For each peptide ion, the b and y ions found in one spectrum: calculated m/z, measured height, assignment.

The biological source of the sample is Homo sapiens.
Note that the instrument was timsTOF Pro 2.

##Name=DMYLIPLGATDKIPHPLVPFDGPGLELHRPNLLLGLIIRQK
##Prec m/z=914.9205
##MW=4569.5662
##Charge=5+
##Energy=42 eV
m/e	Height	ion
247.075	580	b2
410.138	1000	b3
431.272	500	y3
470.819	633	y8 2+
523.222	974	b4
544.357	548	y4
636.306	792	b5
657.441	356	y5
733.359	426	b6
827.546	186	y7
833.437	521	b15 2+
846.443	346	b7
881.963	202	b16 2+
940.630	399	y8
957.094	404	y16 2+
988.040	431	b18 2+
1013.636	729	y17 2+
1119.184	686	y20 2+
1298.758	314	y23 2+
1348.292	463	y24 2+
1377.894	223	y12
1570.416	117	y28 2+

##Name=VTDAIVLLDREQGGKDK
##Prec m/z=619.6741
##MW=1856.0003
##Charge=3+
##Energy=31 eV
m/e	Height	ion
262.140	115	y2
316.150	104	b3
387.187	176	b4
447.256	102	y4
500.271	162	b5
504.278	112	y5
516.757	200	y9 2+
573.299	153	y10 2+
599.340	71	b6
613.343	129	b11 2+
629.841	201	y11 2+
632.336	178	y6
679.375	427	y12 2+
712.424	105	b7
735.917	191	y13 2+
761.379	89	y7
771.436	319	y14 2+
828.949	1000	y15 2+
879.473	425	y16 2+
917.480	73	y8
1032.507	61	y9
1145.591	77	y10
1258.675	12	y11
1357.743	74	y12

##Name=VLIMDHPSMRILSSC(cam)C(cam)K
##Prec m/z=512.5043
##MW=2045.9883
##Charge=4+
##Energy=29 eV
m/e	Height	ion
512.257	1000	y8 2+
621.294	665	y10 2+
641.238	482	y5
669.820	811	y11 2+
795.863	979	y13 2+
861.383	657	y14 2+
867.406	329	y7

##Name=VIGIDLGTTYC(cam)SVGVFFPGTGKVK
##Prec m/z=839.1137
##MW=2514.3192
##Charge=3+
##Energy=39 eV
m/e	Height	ion
213.160	660	b2
343.713	325	y7 2+
383.265	377	b4
498.292	398	b5
611.376	654	b6
686.420	435	y7
741.892	1000	y14 2+
823.424	340	y15 2+
833.488	429	y8
924.472	534	y17 2+
952.982	639	y18 2+
1009.524	105	y19 2+
1067.038	791	y20 2+
1123.580	450	y21 2+
1136.646	398	y11
1152.091	393	y22 2+
1193.587	236	b11
1235.715	241	y12

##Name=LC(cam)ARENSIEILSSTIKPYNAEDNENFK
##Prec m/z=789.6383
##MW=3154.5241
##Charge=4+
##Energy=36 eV
m/e	Height	ion
294.181	366	y2
326.158	275	y5 2+
416.193	216	b7 2+
472.735	329	b8 2+
537.256	1000	b9 2+
537.267	270	y4
593.798	489	b10 2+
650.340	275	b11 2+
651.310	278	y5
670.791	219	y11 2+
693.856	273	b12 2+
734.839	172	y12 2+
744.346	278	b6
766.337	423	y6
791.381	300	y13 2+
831.378	167	b7
841.905	268	y14 2+
885.421	400	y15 2+
895.379	130	y7
928.937	926	y16 2+
944.462	201	b8
985.479	226	y17 2+
1042.021	29	y18 2+
1073.504	297	b9
1080.459	157	y9
1095.565	317	b19 2+
1106.542	138	y19 2+
1186.589	160	b10
1299.673	150	b11
1340.575	194	y11

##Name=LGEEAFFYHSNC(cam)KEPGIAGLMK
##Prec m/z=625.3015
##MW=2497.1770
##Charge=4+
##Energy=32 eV
m/e	Height	ion
278.153	324	y2
393.731	468	y8 2+
448.259	147	y4
500.235	295	b5
519.296	436	y5
602.315	196	y11 2+
632.380	321	y6
647.304	442	b6
659.336	365	y12 2+
689.401	183	y7
702.852	414	y13 2+
728.304	295	b12 2+
771.382	215	y14 2+
786.454	1000	y8
852.913	308	y15 2+
905.399	417	b15 2+
915.497	346	y9
926.448	327	y16 2+
999.982	324	y17 2+
1035.500	365	y18 2+
1043.592	179	y10
1054.481	292	b19 2+
1100.022	333	y19 2+

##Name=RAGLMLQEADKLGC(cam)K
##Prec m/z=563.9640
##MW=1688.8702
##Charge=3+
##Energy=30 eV
m/e	Height	ion
228.146	177	b2
321.691	14	b6 2+
360.689	195	y6 2+
364.165	180	y3
385.721	188	b7 2+
396.208	135	y7 2+
398.251	136	b4
450.242	118	b8 2+
460.729	202	y8 2+
477.249	82	y4
524.758	171	y9 2+
529.292	1000	b5
581.300	191	y10 2+
605.344	156	y5
642.376	241	b6
646.820	167	y11 2+
692.374	148	b13 2+
720.371	347	y6
767.392	185	y14 2+
770.434	235	b7
772.390	103	b14 2+
791.408	322	y7
899.477	242	b8
920.451	273	y8
970.514	120	b9
1048.509	102	y9
1085.541	118	b10
1161.593	91	y10
1292.634	85	y11

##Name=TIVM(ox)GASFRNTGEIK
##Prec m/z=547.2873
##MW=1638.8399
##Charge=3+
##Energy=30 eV
m/e	Height	ion
215.139	225	b2
260.197	276	y2
389.239	267	y3
446.261	205	y4
461.243	203	b4
526.280	352	y9 2+
547.277	354	b10 2+
561.799	249	y10 2+
590.309	430	y11 2+
661.352	220	y6
663.827	435	y12 2+
713.361	1000	y13 2+
769.903	71	y14 2+
817.453	22	y7
1051.553	98	y9
1122.590	90	y10
1179.612	161	y11

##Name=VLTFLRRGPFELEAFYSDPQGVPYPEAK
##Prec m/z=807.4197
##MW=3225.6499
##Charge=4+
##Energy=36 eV
m/e	Height	ion
218.150	90	y2
347.193	112	y3
352.684	128	y6 2+
444.245	314	y4
494.759	182	y9 2+
543.285	500	y10 2+
600.798	110	y11 2+
607.309	71	y5
658.877	107	b11 2+
704.361	1000	y6
725.846	121	y13 2+
730.461	9	b6
779.941	94	b13 2+
803.430	135	y7
815.459	187	b14 2+
860.451	260	y8
886.562	85	b7
888.993	148	b15 2+
970.525	129	b16 2+
988.510	62	y9
1014.041	128	b17 2+
1071.555	832	b18 2+
1085.563	142	y10
1120.081	80	b19 2+
1142.544	71	y20 2+
1171.055	90	y21 2+
1184.110	83	b20 2+
1200.589	66	y11
1212.621	122	b21 2+
1262.155	95	b22 2+
1287.622	61	y12
1429.831	10	b12

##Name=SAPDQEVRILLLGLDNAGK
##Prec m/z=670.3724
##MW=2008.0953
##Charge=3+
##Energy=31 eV
m/e	Height	ion
389.214	248	y4
442.217	265	b8 2+
498.759	322	b9 2+
504.241	142	y5
555.301	574	b10 2+
563.845	269	y11 2+
611.843	280	b11 2+
617.325	197	y6
628.257	178	b6
641.896	203	y12 2+
668.385	201	b12 2+
674.347	583	y7
691.430	229	y13 2+
727.326	133	b7
755.951	259	y14 2+
787.431	365	y8
819.981	572	y15 2+
877.494	373	y16 2+
900.515	244	y9
926.020	1000	y17 2+
932.002	229	b18 2+
996.511	169	b9
1013.599	102	y10
1109.595	125	b10
1222.679	91	b11

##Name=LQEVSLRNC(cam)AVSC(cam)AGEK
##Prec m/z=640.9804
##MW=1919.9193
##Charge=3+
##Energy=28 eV
m/e	Height	ion
242.150	382	b2
371.193	164	b3
375.676	411	y7 2+
404.214	250	y4
413.743	398	b7 2+
470.261	460	b4
550.779	415	b9 2+
557.293	132	b5
586.298	372	b10 2+
626.282	454	y11 2+
635.832	158	b11 2+
651.277	355	y6
682.824	457	y12 2+
726.340	619	y13 2+
750.345	513	y7
775.874	309	y14 2+
821.382	266	y8
840.396	1000	y15 2+
887.914	362	b16 2+
904.425	770	y16 2+
1095.456	257	y10

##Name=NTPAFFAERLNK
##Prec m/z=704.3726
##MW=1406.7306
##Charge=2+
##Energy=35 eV
m/e	Height	ion
216.098	416	b2
261.156	570	y2
374.240	529	y3
384.188	403	b4
530.341	371	y4
531.256	258	b5
659.383	760	y5
678.325	471	b6
730.421	1000	y6
749.362	276	b7
877.489	937	y7
1024.557	615	y8
1095.595	416	y9
1147.589	190	b10
1192.647	964	y10
1261.632	167	b11
1293.695	181	y11

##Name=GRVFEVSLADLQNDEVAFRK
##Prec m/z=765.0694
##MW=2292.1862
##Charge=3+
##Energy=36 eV
m/e	Height	ion
375.219	94	y6 2+
388.208	188	b7 2+
450.282	85	y3
480.269	601	b9 2+
489.754	554	y8 2+
521.319	404	y4
537.783	437	b10 2+
553.783	418	y9 2+
589.309	319	b5
610.325	747	y10 2+
620.388	258	y5
688.378	404	b6
703.357	502	y12 2+
749.430	324	y6
759.899	854	y13 2+
772.889	113	b14 2+
775.410	469	b7
803.415	629	y14 2+
837.410	1000	b15 2+
864.457	690	y7
886.944	573	b16 2+
888.494	324	b8
959.531	216	b9
978.500	277	y8
1040.539	375	y18 2+
1074.558	263	b10
1106.559	530	y9
1187.642	146	b11
1219.643	394	y10
1334.670	357	y11
1405.707	146	y12
1544.770	216	b14